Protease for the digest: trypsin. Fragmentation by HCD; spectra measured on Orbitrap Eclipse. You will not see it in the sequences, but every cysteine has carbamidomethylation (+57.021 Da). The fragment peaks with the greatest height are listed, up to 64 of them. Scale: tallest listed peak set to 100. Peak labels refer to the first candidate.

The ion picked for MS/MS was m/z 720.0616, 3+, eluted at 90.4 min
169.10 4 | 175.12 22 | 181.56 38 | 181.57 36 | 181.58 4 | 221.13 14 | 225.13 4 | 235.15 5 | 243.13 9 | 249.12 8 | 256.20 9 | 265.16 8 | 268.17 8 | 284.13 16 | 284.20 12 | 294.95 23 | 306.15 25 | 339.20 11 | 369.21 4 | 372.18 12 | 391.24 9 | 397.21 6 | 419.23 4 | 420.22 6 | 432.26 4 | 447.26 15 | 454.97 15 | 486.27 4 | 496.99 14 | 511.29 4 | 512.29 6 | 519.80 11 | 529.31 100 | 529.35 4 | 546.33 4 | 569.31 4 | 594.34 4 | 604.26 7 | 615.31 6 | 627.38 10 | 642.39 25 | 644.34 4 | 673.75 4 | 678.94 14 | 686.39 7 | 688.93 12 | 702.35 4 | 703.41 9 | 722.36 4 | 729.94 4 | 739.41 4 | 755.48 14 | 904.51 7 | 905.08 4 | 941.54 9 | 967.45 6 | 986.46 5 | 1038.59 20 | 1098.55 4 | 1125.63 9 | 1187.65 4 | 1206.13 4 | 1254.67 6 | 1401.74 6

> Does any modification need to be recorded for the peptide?
Yes, report acetylation on K19.

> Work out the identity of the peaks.
175.12 (y1 +R), 432.26 (y3 +SK(+42.01)), 529.31 (y4 +P), 265.16 (y4++), 642.39 (y5 +L), 755.48 (y6 +L), 941.54 (y8 +GE), 1038.59 (y9 +P), 519.80 (y9++), 1125.63 (y10 +S), 1254.67 (y11 +E), 1401.74 (y12 +F), 249.12 (b2 +TF), 306.15 (b3 +G), 419.23 (b4 +L), 686.39 (b7 +PAV), 511.29 (y4-H2O), 512.29 (y4-NH3), 569.31 (b6-H2O), 739.41 (b8-H2O), 221.13 (a2), 391.24 (a4), 169.10 (internal-PA), 225.13 (internal-EL-H2O), 243.13 (internal-EL), 268.17 (internal-GLP), 284.13 (internal-PGE), 339.20 (internal-GLPA), 397.21 (internal-PGEL), 486.27 (internal-PAVAF), 615.31 (internal-PAVAFE)

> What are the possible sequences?
1) TFGLPAVAFESPGELLPSK(+42.01)R, probability 99%

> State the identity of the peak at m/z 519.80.
The ion y9++ gives the peak at m/z 519.80; it corresponds to the last 9 residues (PGELLPSKR), charge 2+.

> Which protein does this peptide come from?
Putative lipase ATG15 (ATG15, P25641), residues 344 to 363.

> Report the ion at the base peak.
Ion y4 is the peak at m/z 529.31: the last 4 residues (PSKR), charge 1+.

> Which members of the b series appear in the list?
b2, b3, b4 and b7.